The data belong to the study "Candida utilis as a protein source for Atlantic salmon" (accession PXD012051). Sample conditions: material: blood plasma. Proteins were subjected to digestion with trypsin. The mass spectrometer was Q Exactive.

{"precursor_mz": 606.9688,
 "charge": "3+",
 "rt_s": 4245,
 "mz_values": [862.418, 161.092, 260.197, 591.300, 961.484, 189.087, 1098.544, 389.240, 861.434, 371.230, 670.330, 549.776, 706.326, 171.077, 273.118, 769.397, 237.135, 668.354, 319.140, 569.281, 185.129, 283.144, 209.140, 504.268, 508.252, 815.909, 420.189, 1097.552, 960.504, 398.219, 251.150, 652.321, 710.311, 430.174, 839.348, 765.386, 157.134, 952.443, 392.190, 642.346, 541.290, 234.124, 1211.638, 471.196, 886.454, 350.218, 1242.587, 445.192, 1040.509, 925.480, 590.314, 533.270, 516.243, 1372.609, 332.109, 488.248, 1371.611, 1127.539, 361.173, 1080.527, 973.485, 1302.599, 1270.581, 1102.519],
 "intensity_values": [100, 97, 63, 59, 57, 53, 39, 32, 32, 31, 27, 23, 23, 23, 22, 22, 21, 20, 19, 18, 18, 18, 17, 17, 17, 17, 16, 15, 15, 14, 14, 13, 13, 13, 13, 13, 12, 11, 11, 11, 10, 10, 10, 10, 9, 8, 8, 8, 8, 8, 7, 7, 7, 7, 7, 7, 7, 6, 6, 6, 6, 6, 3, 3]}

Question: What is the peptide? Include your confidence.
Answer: TSTGNFLHVGVDSN[+0.9840]ELK (prob. 99%)

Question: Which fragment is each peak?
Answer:
862.418  y(8)
161.092  a(2)
260.197  y(2)
591.300  y(5)
961.484  y(9)
189.087  b(2)
1098.544  y(10)
389.240  y(3)
371.230  y(3)-H2O
549.776  y(10)^2
706.326  y(6)
171.077  b(2)-H2O
273.118  int TGN
237.135  int HV
319.140  int GNF
209.140  int HV-CO
504.268  y(4)
815.909  y(15)^2
420.189  int TGNF
398.219  int FLH
251.150  int LH
765.386  y(14)^2
1211.638  y(11)
350.218  int LHV
445.192  int SN[+0.9840]EL
332.109  int SN[+0.9840]E
1080.527  y(10)-H2O

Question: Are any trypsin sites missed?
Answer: It has none.

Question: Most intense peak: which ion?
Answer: m/z 862.418, ion y(8), the last 8 residues (GVDSNELK), charge 1+.

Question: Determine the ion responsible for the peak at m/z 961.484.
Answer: m/z 961.484: y(9), the last 9 residues (VGVDSNELK), charge 1+.

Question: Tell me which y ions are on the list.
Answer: y2, y3, y4, y5, y6, y8, y9, y10, y11, y14 and y15.